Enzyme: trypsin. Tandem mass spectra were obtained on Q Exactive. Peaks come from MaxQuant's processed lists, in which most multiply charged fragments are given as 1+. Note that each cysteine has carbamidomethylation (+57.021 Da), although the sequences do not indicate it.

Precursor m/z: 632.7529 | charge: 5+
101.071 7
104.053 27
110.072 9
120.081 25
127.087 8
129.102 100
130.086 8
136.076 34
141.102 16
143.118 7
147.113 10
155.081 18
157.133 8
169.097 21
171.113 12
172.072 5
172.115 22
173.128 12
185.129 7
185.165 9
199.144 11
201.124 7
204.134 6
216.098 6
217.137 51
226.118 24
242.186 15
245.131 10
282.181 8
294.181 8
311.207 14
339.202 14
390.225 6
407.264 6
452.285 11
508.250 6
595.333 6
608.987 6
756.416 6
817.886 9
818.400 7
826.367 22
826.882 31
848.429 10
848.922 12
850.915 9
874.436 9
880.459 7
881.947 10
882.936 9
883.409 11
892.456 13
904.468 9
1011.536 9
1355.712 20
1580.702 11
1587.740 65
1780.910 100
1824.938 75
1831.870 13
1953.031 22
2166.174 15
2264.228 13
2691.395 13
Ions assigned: -
Candidates: no confident match
Measured neutral mass: 3158.728 Da